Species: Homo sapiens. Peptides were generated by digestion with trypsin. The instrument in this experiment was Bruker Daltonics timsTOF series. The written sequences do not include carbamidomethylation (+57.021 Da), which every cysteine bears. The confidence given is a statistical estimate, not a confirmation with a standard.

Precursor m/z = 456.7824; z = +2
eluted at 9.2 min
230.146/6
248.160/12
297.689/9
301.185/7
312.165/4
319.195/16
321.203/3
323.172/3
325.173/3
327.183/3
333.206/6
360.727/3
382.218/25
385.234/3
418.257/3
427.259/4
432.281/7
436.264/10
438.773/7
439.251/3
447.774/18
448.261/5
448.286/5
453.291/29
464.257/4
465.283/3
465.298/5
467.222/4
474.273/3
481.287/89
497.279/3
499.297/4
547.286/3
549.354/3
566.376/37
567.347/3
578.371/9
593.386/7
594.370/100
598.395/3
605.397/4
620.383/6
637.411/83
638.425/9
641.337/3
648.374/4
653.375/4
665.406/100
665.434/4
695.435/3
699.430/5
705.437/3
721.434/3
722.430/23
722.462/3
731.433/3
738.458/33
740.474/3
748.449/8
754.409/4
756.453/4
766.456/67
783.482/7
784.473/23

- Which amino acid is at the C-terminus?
  K (lysine).

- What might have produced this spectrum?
  RGPAVLATK [very high]

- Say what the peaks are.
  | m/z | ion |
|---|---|
| 665.406 | b7 |
| 594.370 | b6 |
| 481.287 | b5 |
| 637.411 | a7 |
| 766.456 | b8 |
| 566.376 | a6 |
| 738.458 | a8 |
| 453.291 | a5 |
| 382.218 | b4 |
| 447.774 | parent-18^2 |
| 319.195 | y3 |
| 248.160 | y2 |
| 297.689 | b6^2 |
| 748.449 | b8-18 |
| 301.185 | y3-18 |
| 432.281 | y4 |
| 230.146 | y2-18 |
| 333.206 | b7^2 |
| 699.430 | y7 |
| 464.257 | b5-17 |
| 648.374 | b7-17 |
| 756.453 | y8 |

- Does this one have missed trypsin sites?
  1, on the C-terminal side of R1.

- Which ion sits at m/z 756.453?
  The ion y8 gives the peak at m/z 756.453; it corresponds to the last 8 residues (GPAVLATK), charge 1+.